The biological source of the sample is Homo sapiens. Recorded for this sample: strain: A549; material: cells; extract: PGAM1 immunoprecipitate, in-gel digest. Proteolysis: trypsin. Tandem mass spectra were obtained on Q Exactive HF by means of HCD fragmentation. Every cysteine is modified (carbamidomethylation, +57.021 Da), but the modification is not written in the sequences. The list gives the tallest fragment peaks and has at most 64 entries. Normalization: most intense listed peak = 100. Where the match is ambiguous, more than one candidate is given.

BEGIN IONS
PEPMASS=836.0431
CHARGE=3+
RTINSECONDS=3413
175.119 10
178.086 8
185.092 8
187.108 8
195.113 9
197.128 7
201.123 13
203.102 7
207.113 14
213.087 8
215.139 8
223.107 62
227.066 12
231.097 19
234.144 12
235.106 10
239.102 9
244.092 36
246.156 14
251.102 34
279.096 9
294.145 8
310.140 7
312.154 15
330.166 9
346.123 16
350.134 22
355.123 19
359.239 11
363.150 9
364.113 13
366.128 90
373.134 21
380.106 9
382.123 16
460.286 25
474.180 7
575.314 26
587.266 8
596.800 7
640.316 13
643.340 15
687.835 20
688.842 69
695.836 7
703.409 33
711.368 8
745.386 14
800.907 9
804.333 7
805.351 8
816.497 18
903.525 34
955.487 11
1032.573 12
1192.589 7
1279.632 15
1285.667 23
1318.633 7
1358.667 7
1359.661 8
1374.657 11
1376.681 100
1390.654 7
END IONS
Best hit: YADLT[Phospho]EDQLPSCESLKDTIAR as its M+1 isotope
Assignment confidence: 0.95
Could also be: none close
Modifications: phosphorylation on T5 | Formula: C102H166N27O42PS | Theoretical neutral mass: 2504.1142 Da | Share of listed intensity explained: 55% | Bonds covered: 15 of 20 | Neutral mass: 2505.107 Da (M+1 peak) | Residues the ladder does not order: Y1-A2, L4-Q8
Annotated peaks: 175.12 is y1+ | 246.16 is y2+ | 359.24 is y3+ | 460.29 is y4+ | 575.31 is y5+ | 703.41 is y6+ | 816.50 is y7+ | 903.53 is y8+ | 1032.57 is y9+ | 1192.59 is y10+ | 596.80 is y10++ | 1279.63 is y11+ | 640.32 is y11++ | 1376.68 is y12+ | 688.84 is y12++ | 745.39 is y13++ | 235.11 is b2+ | 350.13 is b3+ | 1358.67 is y12-H2O+ | 1359.66 is y12-NH3+ | 800.91 is y14-NH3++ | 207.11 is a2+ | 185.09 is internal-PS | 197.13 is internal-TI-H2O | 201.12 is internal-SL | 215.14 is internal-TI | 244.09 is internal-DQ | 312.15 is internal-ESL-H2O | 330.17 is internal-ESL | 355.12 is internal-EDQ-H2O | 373.13 is internal-EDQ